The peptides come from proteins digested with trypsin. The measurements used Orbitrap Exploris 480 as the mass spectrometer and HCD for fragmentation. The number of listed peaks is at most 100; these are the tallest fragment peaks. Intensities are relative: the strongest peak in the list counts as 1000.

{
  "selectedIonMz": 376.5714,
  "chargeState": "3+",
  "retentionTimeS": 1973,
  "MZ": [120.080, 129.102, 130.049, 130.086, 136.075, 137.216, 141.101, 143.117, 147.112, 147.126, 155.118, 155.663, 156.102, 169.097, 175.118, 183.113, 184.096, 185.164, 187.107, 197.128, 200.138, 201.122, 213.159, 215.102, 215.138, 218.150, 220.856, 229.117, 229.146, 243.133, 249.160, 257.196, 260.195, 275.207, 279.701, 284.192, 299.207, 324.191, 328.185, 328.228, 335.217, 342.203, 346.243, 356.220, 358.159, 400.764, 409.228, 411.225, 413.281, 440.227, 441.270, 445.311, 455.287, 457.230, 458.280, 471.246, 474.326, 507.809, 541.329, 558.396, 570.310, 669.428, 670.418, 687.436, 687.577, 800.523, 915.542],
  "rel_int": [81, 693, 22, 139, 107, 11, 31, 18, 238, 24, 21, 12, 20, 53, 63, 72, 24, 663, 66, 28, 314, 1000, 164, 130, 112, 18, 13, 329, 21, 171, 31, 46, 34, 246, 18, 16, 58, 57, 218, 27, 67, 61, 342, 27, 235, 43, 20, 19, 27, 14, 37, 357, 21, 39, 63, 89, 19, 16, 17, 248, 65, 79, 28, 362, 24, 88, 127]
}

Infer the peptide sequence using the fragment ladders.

The neutral mass of the precursor (m/z 376.5714, 3+) is 1126.692 Da.

From the C-terminus, the y series, with water plus one proton (19.018) as its origin:
y1 147.112: +128.094 = K
y2 275.207: +128.095 = K
y3 346.243: +71.036 = A
y4 445.311: +99.068 = V
y5 558.396: +113.085 = L/I
y6 687.436: +129.040 = E
y7 800.523: +113.087 = L/I
y8 915.542: +115.019 = D
Between the last y ion and the whole peptide (MH+): 212.16 = a gap consistent with L/I + V

b series, N-terminal residue first, counted from a proton (1.007):
b2 213.159: +212.152 = a gap consistent with L/I + V
b3 328.185: +115.026 = D
b4 441.270: +113.085 = L/I
b5 570.310: +129.040 = E

Partial sequence: [gap 212.152]DLELVAKK. L is written for L/I.

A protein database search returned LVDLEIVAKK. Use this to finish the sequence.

The gap of 212.152 is LV, calculated 212.152.
Its calculated mass is 1126.696 Da, and the precursor gives 1126.692.

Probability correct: 99%
Peak labels: y1-H2O at 129.10; y1-NH3 at 130.09; y1 at 147.11; a2 at 185.16; internal VD-CO at 187.11; internal AK at 200.14; internal DL-CO at 201.12; b2 at 213.16; internal VD at 215.10; internal LE-CO at 215.14; internal DL at 229.12; internal LE at 243.13; y2-H2O at 257.20; y2 at 275.21; y5(2+) at 279.70; internal VAK at 299.21; internal EIV-H2O at 324.19; b3 at 328.19; y6-H2O(2+) at 335.22; internal EIV at 342.20; y3 at 346.24; internal DLE at 358.16; y7(2+) at 400.76; b4 at 441.27; y4 at 445.31; internal LEIV at 455.29; internal VDLE at 457.23; y8(2+) at 458.28; internal DLEI at 471.25; y9(2+) at 507.81; y5 at 558.40; b5 at 570.31; y6-H2O at 669.43; y6 at 687.44; y7 at 800.52; y8 at 915.54